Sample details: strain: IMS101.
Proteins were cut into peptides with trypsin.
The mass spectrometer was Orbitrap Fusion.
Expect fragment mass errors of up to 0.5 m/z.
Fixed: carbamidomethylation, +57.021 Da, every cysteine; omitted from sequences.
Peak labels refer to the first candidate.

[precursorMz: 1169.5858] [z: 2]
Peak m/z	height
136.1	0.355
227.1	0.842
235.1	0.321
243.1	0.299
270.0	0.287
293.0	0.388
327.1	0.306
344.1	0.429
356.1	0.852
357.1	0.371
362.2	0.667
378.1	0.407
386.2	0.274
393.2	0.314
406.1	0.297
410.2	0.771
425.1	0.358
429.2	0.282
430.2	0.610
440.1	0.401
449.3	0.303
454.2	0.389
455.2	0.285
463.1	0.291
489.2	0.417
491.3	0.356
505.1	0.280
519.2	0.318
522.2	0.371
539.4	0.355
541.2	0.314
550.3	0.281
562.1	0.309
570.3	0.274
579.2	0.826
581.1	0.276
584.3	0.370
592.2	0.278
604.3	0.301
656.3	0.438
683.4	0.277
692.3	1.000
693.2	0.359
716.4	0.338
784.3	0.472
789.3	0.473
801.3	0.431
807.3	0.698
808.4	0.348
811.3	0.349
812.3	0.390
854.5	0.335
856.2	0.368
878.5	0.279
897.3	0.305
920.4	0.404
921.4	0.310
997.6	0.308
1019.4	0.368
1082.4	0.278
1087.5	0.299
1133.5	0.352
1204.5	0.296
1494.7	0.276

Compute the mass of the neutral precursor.
Taking the proton mass 1.00728 off the m/z and then multiplying by 2 gives 2337.157 Da.

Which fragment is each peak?
362.2: y4 | 522.2: y5 +C | 579.2: y6 +G | 692.3: y7 +L | 807.3: y8 +D | 920.4: y9 +L | 1019.4: y10 +V | 1133.5: y11 +N | 1204.5: y12 +A | 227.1: b2 +LL | 356.1: b3 +E | 519.2: b4 +Y | 491.3: a4 | 136.1: immonium Y | 693.2: y7+i | 808.4: y8+i

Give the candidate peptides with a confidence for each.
{"LLEYVDLSNSANVLDLGCGTGK": "very strong, 99%"}

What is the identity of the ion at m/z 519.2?
The peak at m/z 519.2 is b4: the first 4 residues (LLEY), charge 1+.